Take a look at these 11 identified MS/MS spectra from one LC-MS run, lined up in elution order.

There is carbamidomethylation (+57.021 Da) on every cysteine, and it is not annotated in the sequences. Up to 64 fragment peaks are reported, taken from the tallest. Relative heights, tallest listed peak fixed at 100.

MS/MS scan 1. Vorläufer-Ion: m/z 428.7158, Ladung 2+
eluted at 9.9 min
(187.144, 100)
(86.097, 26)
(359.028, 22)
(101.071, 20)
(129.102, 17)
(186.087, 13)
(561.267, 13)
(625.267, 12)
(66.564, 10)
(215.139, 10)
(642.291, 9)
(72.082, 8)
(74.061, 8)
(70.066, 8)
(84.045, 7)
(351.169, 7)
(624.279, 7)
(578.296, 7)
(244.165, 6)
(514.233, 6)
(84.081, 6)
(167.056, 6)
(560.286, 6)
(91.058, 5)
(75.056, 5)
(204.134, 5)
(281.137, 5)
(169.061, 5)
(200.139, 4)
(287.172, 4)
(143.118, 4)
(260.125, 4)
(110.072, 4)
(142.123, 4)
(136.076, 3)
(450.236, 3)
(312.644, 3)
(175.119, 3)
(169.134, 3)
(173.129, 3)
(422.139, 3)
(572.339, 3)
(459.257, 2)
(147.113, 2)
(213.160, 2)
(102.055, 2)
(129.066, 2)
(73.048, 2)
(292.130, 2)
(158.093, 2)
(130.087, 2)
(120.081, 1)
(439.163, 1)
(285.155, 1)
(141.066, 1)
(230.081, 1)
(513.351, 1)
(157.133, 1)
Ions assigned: y1 +K at 147.113; y2 +G at 204.134; y3 +M[+15.9949] at 351.169; y4 +Y at 514.233; y5 +Q at 642.291; b2 +TI at 215.139; y1-H2O at 129.102; y1-NH3 at 130.087; y3-CH4SO at 287.172; y4-CH4SO at 450.236; y5-CH4SO at 578.296; y5-NH3 at 625.267; a1 at 74.061; a2 at 187.144; internal-QY at 292.130; internal-QYM[+15.9949] at 439.163; imm(Q-NH3) at 84.045; imm(K-NH3) at 84.081; imm(L/I) at 86.097; imm(Q) at 101.071; imm(Y) at 136.076
Sequence: TIQYM[+15.9949]GK
Estimated confidence: 99%
Alternatives: none
Share of listed intensity explained: 60%

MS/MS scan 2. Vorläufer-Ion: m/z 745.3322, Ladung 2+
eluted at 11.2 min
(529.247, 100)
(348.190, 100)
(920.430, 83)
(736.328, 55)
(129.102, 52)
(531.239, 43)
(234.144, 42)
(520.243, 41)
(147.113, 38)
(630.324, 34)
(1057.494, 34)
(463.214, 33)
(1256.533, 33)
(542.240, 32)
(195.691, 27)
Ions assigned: y1 +K at 147.113; y2 +S at 234.144; y3 +N at 348.190; y4 +D at 463.214; y8 at 920.430; y9 +H at 1057.494; y9 2+ at 529.247; b11 at 1256.533; y1-H2O at 129.102; y9-H2O 2+ at 520.243; parent-H2O 2+ at 736.328
Sequence: MSVDHTNIEDNSK
Estimated confidence: 99%
Alternatives: none
Share of listed intensity explained: 82%

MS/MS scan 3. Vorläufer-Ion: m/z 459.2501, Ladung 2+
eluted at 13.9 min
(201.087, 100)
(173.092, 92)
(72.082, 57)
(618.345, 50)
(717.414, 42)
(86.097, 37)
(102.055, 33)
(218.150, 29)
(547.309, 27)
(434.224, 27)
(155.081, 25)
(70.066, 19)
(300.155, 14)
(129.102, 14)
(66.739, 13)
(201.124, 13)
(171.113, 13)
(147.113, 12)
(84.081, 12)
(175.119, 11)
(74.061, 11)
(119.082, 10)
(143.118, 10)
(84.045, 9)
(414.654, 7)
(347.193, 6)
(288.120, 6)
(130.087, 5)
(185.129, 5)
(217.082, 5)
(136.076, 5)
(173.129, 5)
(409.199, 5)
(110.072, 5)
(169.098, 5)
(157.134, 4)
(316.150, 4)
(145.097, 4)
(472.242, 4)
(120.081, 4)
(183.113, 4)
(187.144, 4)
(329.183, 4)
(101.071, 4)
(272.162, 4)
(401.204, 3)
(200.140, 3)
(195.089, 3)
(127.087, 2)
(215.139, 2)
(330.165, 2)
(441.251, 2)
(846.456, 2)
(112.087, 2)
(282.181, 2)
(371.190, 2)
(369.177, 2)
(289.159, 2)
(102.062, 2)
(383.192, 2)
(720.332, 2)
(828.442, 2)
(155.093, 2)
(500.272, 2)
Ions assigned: y1 +K at 147.113; y2 +A at 218.150; y3 +E at 347.193; y4 +S at 434.224; y5 +L at 547.309; y6 +A at 618.345; y7 +V at 717.414; y8 +E at 846.456; b2 +AE at 201.087; b3 +V at 300.155; b4 +A at 371.190; y1-H2O at 129.102; y1-NH3 at 130.087; y2-H2O at 200.140; y2-NH3 at 201.124; y3-H2O at 329.183; y3-NH3 at 330.165; y8-H2O at 828.442; a2 at 173.092; a3 at 272.162; internal-VA-CO at 143.118; internal-AL-CO at 157.134; internal-VA at 171.113; internal-AL at 185.129; internal-SE at 217.082; internal-SEA at 288.120; internal-ALSE at 401.204; imm(V) at 72.082; imm(E-H2O) at 84.045; imm(K-NH3) at 84.081; imm(L/I) at 86.097; imm(E) at 102.055
Sequence: AEVALSEAK
Estimated confidence: 99%
Alternatives: none
Share of listed intensity explained: 79%

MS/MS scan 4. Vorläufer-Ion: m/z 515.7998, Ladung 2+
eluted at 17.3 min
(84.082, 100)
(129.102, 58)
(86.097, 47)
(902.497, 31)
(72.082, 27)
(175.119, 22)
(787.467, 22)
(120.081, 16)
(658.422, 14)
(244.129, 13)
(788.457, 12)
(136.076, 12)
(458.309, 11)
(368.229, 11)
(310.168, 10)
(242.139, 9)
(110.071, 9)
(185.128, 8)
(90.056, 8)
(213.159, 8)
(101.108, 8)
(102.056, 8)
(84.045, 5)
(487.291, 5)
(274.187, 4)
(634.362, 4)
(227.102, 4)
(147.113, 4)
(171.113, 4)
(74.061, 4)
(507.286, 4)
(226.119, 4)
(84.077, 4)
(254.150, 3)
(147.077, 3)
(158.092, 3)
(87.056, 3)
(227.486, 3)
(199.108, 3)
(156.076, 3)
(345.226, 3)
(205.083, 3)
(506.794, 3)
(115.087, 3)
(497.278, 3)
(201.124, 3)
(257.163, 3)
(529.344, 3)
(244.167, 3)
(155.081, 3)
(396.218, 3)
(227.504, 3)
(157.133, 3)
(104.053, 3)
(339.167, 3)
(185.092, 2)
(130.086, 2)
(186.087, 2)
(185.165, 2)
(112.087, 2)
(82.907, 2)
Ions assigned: y1 +R at 175.119; y2 +V at 274.187; y4 +AI at 458.309; y6 +SI at 658.422; y7 +E at 787.467; y8 +D at 902.497; b2 +KD at 244.129; y1-NH3 at 158.092; y2-NH3 at 257.163; b2-H2O at 226.119; b2-NH3 at 227.102; a1 at 101.108; parent-H2O 2+ at 506.794; parent-NH3 2+ at 507.286; imm(V) at 72.082; imm(E-H2O) at 84.045; imm(K-NH3) at 84.082; imm(L/I) at 86.097; imm(E) at 102.056; imm(R-NH3) at 112.087
Sequence: KDESIAIVR
Estimated confidence: 99%
Alternatives: none
Share of listed intensity explained: 57%

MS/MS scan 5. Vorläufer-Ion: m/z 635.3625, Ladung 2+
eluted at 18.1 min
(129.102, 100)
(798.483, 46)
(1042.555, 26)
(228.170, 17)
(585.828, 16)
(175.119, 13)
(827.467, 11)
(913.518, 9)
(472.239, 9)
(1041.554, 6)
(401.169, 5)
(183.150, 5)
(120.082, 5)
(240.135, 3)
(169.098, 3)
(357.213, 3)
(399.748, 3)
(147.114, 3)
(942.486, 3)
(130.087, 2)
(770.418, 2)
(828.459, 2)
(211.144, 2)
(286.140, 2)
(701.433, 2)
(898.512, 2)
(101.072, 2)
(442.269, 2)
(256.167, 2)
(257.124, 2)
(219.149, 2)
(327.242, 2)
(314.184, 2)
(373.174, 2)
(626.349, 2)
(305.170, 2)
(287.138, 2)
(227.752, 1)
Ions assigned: y1 +R at 175.119; y6 at 701.433; y7 +P at 798.483; y7 2+ at 399.748; y8 +D at 913.518; y9 +E at 1042.555; y10 2+ +K at 585.828; b2 +VK at 228.170; b3 +E at 357.213; b4 +D at 472.239; b2-NH3 at 211.144; parent-H2O 2+ at 626.349; internal-KED at 373.174; imm(Q) at 101.072
Sequence: VKEDPQATLIR
Estimated confidence: 99%
Alternatives: none
Share of listed intensity explained: 47%

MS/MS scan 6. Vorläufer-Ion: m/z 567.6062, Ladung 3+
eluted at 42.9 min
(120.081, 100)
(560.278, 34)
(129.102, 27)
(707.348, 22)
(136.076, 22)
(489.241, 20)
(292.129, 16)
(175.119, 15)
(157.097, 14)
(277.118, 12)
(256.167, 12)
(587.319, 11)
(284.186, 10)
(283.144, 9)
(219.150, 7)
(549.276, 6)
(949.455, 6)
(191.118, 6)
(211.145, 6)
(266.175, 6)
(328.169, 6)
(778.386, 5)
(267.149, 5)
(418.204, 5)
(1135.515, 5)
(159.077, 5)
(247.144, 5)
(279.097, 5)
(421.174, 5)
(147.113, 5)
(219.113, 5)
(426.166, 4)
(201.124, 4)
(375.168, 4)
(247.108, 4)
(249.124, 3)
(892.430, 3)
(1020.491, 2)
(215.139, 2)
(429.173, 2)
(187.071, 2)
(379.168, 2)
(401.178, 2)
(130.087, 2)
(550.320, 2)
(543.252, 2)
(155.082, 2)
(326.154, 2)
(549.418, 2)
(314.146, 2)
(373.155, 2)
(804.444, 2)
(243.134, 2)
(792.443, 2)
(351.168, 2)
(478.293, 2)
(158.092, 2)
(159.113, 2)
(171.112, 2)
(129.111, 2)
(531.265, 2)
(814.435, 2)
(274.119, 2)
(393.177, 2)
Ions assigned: y1 +R at 175.119; y3 +NE at 418.204; y4 +A at 489.241; y5 +A at 560.278; y6 +F at 707.348; y7 +A at 778.386; y8 +N at 892.430; y9 +G at 949.455; y10 +A at 1020.491; y11 +D at 1135.515; b2 +GV at 157.097; b3 +V at 256.167; y1-NH3 at 158.092; y3-NH3 at 401.178; y5-NH3 at 543.252; a2 at 129.102; internal-DA-CO at 159.077; internal-DA at 187.071; internal-AF-CO at 191.118; internal-AF at 219.113; internal-VF-CO at 219.150; internal-VF at 247.144; internal-YD at 279.097; internal-AGNA at 314.146; internal-FYD at 426.166; imm(F) at 120.081; imm(Y) at 136.076
Sequence: GVVFYDAGNAFAANER
Estimated confidence: 99%
Alternatives: none
Share of listed intensity explained: 69%

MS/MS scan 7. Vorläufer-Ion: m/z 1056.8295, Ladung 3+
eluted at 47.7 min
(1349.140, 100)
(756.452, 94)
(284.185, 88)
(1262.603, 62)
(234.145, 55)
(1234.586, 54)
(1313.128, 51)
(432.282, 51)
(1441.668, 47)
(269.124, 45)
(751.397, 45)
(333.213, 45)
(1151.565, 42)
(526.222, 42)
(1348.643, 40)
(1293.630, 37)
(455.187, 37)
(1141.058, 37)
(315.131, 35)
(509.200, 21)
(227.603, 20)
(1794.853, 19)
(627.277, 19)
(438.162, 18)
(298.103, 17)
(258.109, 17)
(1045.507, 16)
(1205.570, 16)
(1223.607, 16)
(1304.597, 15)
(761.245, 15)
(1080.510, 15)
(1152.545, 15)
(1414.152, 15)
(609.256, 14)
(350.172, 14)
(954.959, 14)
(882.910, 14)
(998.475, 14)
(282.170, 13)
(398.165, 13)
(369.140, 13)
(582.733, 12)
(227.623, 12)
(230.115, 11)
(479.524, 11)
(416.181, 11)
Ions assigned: y2 +SK at 234.145; y3 +V at 333.213; y4 +V at 432.282; y7 +GFD at 751.397; y11 at 1151.565; y13 +AA at 1293.630; y22 2+ at 1141.058; y23 2+ +E at 1205.570; y25 2+ +GG at 1262.603; y26 2+ +T at 1313.128; y27 2+ +A at 1348.643; y29 2+ +GE at 1441.668; y20-NH3 2+ at 1045.507; y26-NH3 2+ at 1304.597; b3-H2O at 269.124; b5-H2O at 455.187; b6-H2O at 526.222; b7-H2O at 627.277; internal-TQ at 230.115; internal-GEA at 258.109; internal-QGE at 315.131; y27 2+ 13C at 1349.140
Sequence: GTQGEATGGESSTVLDFTHAAANTNGFDVVSK
Estimated confidence: 90%
Alternatives: none
Share of listed intensity explained: 61%

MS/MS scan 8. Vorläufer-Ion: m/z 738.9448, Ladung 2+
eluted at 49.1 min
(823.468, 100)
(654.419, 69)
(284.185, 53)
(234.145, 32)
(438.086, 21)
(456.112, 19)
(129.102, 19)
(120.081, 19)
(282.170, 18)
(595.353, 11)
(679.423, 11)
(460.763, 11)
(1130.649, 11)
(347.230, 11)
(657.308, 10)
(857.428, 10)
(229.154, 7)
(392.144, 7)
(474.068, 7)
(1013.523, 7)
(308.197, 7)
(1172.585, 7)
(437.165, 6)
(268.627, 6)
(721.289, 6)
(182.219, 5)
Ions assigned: y2 +SK at 234.145; y3 +I at 347.230; y6 +PPI at 654.419; b5 at 595.353; b7 +ID at 823.468; b8 2+ +P at 460.763; b10 +PI at 1130.649; y1-H2O at 129.102; internal-PPI at 308.197
Sequence: RLPLDIDPPIISK
Estimated confidence: 90%
Alternatives: none
Share of listed intensity explained: 55%

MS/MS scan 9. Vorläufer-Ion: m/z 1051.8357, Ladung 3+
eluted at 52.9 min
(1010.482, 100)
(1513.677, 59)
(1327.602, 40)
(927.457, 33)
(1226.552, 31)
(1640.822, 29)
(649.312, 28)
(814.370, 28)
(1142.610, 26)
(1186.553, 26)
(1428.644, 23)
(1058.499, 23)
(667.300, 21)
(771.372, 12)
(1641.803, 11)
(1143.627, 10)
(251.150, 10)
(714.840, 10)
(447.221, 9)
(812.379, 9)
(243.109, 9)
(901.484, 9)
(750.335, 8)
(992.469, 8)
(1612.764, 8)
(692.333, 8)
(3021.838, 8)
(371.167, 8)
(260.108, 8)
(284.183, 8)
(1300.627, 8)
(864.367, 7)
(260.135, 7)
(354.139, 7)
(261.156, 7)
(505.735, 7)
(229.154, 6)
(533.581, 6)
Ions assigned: y2 +NK at 261.156; y4 +AD at 447.221; y6 +TT at 649.312; y7 +Y at 812.379; y9 +PT at 1010.482; y9 2+ at 505.735; y11 +SE at 1226.552; y12 +T at 1327.602; y13 +W at 1513.677; y14 +V at 1612.764; b2 +LH at 251.150; b6 at 667.300; b7 +F at 814.370; b8 +L at 927.457; b9 +M at 1058.499; b10 +Q at 1186.553; b13 +GGQ at 1428.644; b13 2+ at 714.840; b14 2+ +L at 771.372; b15 +V at 1640.822; y9-H2O at 992.469; internal-QGG at 243.109; internal-MQ at 260.108; internal-QGGQ at 371.167
Sequence: LHTEDAFLMQGGQLVWTSEPTYTTADNK
Estimated confidence: 99%
Alternatives: none
Share of listed intensity explained: 81%

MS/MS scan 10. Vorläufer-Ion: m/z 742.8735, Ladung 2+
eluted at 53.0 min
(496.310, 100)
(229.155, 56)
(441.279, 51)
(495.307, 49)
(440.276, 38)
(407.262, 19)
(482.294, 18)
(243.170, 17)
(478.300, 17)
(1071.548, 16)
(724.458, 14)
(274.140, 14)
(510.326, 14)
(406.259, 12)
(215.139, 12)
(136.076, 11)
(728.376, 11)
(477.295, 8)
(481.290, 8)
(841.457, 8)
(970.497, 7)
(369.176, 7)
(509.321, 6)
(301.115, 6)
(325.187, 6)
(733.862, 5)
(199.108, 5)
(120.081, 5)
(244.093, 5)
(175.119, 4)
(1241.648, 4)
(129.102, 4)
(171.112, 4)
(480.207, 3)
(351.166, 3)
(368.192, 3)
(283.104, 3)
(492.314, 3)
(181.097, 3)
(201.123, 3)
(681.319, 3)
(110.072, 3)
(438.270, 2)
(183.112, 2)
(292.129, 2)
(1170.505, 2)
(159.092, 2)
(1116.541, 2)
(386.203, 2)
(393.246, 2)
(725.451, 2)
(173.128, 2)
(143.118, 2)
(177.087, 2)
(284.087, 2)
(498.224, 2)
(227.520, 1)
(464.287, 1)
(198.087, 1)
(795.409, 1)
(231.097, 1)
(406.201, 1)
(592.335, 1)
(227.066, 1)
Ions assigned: y1 +R at 175.119; y6 at 728.376; y7 +L at 841.457; y8 +E at 970.497; y9 +T at 1071.548; y11 +GI at 1241.648; b2 +QD at 244.093; b3 +G at 301.115; b2-NH3 at 227.066; b3-H2O at 283.104; b3-NH3 at 284.087; b5-NH3 at 498.224; parent-H2O 2+ at 733.862; imm(F) at 120.081; imm(Y) at 136.076
Sequence: QDGITELGSYVFR
Estimated confidence: 90%
Alternatives: none
Share of listed intensity explained: 14%

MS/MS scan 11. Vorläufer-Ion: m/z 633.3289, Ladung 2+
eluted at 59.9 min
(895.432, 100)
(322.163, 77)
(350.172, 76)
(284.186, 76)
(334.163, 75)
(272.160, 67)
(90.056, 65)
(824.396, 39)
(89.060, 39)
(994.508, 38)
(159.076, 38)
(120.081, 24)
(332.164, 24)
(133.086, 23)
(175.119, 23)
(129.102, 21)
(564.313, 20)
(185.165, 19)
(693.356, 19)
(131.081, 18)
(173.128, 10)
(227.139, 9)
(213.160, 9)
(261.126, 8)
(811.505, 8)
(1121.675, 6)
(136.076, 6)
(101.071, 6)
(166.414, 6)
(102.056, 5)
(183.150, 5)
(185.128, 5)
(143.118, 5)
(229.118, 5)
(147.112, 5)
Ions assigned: y1 +R at 175.119; y4 +EFL at 564.313; y5 +E at 693.356; y6 +M at 824.396; y7 +A at 895.432; y8 +V at 994.508; b2 +SA at 159.076; b3 +L at 272.160; a2 at 131.081; imm(E) at 102.056; imm(F) at 120.081
Sequence: SALVAMEEFLR
Estimated confidence: 99%
Alternatives: none
Share of listed intensity explained: 40%

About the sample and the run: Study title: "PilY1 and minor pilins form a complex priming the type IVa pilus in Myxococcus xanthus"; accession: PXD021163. The sample was obtained from Myxococcus xanthus DK 1622. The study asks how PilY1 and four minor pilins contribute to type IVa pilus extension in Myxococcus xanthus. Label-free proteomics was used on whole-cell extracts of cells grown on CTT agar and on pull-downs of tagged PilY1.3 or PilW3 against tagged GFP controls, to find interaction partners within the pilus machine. Conditions of this sample: strain: DK1622 derivative. Peptides were generated by digestion with trypsin. Recorded on Q Exactive.